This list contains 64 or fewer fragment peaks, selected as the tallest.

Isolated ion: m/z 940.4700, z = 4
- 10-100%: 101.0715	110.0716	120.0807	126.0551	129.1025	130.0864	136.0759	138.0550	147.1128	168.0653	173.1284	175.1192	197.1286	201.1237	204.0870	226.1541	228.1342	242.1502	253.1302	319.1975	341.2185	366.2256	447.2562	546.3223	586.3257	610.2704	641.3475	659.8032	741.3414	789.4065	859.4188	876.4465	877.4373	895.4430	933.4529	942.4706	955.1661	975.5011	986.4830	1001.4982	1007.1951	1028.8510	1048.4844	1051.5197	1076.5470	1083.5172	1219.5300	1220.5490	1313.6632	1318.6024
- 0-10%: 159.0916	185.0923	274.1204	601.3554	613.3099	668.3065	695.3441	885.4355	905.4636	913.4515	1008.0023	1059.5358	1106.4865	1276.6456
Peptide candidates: {"IQVHYYEDGNVQLVSHKDIQDSLTVSNEVQTAK via the M+1 peak": "about even", "IQVHYYEDGNVQLVSHKDIQ(+0.98)DSLTVSNEVQTAK": "less likely", "IQVHYYEDGNVQ(+0.98)LVSHKDIQDSLTVSNEVQTAK": "less likely"}
Protein: F-actin-capping protein subunit alpha-2 (CAPZA2, P47755)
Species: Homo sapiens
Precursor neutral mass: 3757.851 Da (M+1 peak)
Ions assigned (top candidate):
Imm-Q 101.0715
Imm-H 110.0716
y1-18 129.1025
y1-17 130.0864
Imm-Y 136.0759
y1 147.1128
y2-17 201.1237
internal QV 228.1342
b2 242.1502
y3 319.1975
b3 341.2185
y4 447.2562
y5 546.3223
y11-18^2 586.3257
b10^2 610.2704
b5 641.3475
b11^2 659.8032
y7 789.4065
y8-17 859.4188
y8 876.4465
b7 933.4529
y26^3 942.4706
y9 975.5011
b8 1048.4844
y10-17 1059.5358
y10 1076.5470
b10 1219.5300
b11 1318.6024

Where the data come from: Taxonomy: Homo sapiens. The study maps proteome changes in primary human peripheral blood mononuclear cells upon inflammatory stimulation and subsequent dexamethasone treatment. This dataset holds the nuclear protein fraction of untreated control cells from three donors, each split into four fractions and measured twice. Recorded for this sample: material: peripheral blood mononuclear cells; treatment: untreated control; extract: nuclear proteins; method: Q Exactive LC-MS/MS. Digest: trypsin. Acquired with HCD fragmentation.